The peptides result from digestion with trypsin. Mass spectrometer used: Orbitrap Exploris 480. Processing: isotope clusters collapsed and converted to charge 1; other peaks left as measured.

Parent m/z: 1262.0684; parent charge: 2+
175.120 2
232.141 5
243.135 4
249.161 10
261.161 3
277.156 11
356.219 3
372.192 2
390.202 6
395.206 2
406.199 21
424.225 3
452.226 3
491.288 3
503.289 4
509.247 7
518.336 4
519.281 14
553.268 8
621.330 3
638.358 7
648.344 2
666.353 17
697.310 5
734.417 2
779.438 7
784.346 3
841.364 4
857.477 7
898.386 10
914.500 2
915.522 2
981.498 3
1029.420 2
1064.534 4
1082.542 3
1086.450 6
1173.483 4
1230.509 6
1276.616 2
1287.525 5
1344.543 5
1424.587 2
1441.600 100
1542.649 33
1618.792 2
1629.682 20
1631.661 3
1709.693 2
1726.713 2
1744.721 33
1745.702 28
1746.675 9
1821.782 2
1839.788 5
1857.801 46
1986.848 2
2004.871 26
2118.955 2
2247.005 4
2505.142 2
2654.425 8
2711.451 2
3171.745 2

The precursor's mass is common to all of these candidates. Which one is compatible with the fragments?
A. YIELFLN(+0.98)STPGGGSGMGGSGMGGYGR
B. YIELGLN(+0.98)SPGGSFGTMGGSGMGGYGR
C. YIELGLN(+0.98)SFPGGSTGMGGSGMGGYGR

Answer: A

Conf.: 99%
Ion assignments: 175.12 is y(1) | 232.14 is y(2) | 395.21 is y(3) | 452.23 is y(4) | 509.25 is y(5) | 697.31 is y(7) | 784.35 is y(8) | 841.36 is y(9) | 898.39 is y(10) | 1029.42 is y(11) | 1086.45 is y(12) | 1173.48 is y(13) | 1230.51 is y(14) | 1287.53 is y(15) | 1344.54 is y(16) | 1441.60 is y(17) | 1542.65 is y(18) | 1629.68 is y(19) | 1744.72 is y(20) | 1857.80 is y(21) | 2004.87 is y(22) | 2247.01 is y(24) | 277.16 is b(2) | 406.20 is b(3) | 519.28 is b(4) | 666.35 is b(5) | 779.44 is b(6) | 981.50 is b(8) | 1082.54 is b(9) | 1424.59 is y(17)-NH3 | 1726.71 is y(20)-H2O | 1839.79 is y(21)-H2O | 1986.85 is y(22)-H2O | 648.34 is b(5)-H2O | 1064.53 is b(9)-H2O | 1276.62 is b(12)-NH3 | 249.16 is a(2) | 491.29 is a(4) | 638.36 is a(5) | 243.14 is internal IE | 261.16 is internal LF | 356.22 is internal IEL | 372.19 is internal ELF-H2O | 390.20 is internal ELF | 503.29 is internal IELF